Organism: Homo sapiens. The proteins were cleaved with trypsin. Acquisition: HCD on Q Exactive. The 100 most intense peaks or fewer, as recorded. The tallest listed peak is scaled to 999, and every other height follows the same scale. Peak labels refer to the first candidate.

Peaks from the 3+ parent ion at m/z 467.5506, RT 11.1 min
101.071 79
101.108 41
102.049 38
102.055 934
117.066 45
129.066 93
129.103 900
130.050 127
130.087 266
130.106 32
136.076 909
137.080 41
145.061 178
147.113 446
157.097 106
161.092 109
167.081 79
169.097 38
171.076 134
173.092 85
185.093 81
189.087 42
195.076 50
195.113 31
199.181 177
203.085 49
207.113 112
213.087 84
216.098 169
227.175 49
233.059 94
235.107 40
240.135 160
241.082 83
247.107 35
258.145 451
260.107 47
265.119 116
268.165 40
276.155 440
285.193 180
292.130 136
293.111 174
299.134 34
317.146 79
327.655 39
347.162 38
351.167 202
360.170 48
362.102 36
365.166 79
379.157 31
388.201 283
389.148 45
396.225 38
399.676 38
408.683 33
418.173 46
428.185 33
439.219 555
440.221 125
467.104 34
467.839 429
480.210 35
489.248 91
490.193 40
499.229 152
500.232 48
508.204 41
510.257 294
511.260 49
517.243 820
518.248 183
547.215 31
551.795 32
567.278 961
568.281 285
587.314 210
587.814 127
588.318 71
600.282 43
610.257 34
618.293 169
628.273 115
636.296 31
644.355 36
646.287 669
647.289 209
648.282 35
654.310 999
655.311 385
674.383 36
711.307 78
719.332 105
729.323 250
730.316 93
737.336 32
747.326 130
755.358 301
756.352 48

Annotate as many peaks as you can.
147.113 [y(1) +K]; 276.155 [y(2) +E]; 439.219 [y(3) +Y]; 510.257 [y(4) +A]; 567.278 [y(5) +G]; 654.310 [y(6) +S]; 327.655 [y(6)(2+)]; 755.358 [y(7) +T]; 285.193 [b(3) +KGV]; 388.201 [b(4) +C]; 517.243 [b(5) +E]; 646.287 [b(6) +E]; 129.103 [y(1)-H2O]; 130.087 [y(1)-NH3]; 258.145 [y(2)-H2O]; 636.296 [y(6)-H2O]; 169.097 [b(2)-NH3]; 268.165 [b(3)-NH3]; 499.229 [b(5)-H2O]; 628.273 [b(6)-H2O]; 729.323 [b(7)-H2O]; 365.166 [b(7)-H2O(2+)]; 408.683 [b(8)-H2O(2+)]; 101.108 [a(1)]; 489.248 [a(5)]; 618.293 [a(6)]; 101.071 [int. GA-CO]; 117.066 [int. SG-CO]; 129.066 [int. GA]; 145.061 [int. SG]; 157.097 [int. GV]; 161.092 [int. TS-CO]; 171.076 [int. TS-H2O]; 189.087 [int. TS]; 203.085 [int. VC]; 207.113 [int. AY-CO]; 216.098 [int. SGA]; 233.059 [int. CE]; 235.107 [int. AY]; 260.107 [int. GVC]; 265.119 [int. YE-CO]; 292.130 [int. GAY]; 293.111 [int. YE]; 317.146 [int. TSGA]; 362.102 [int. CEE]; 389.148 [int. GVCE]; 102.055 [imm. E]; 136.076 [imm. Y]; 130.106 [y(1)-H2O M+1]; 137.080 [imm. Y M+1]; 440.221 [y(3) M+1]; 500.232 [b(5)-H2O M+1]; 511.260 [y(4) M+1]; 518.248 [b(5) M+1]; 568.281 [y(5) M+1]; 647.289 [b(6) M+1]; 655.311 [y(6) M+1]

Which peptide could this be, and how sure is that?
KGVCEETSGAYEK, probability 0.99

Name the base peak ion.
m/z 654.310 represents y(6), namely the last 6 residues (SGAYEK), charge 1+.

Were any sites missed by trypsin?
Yes; the enzyme missed 1, after K1.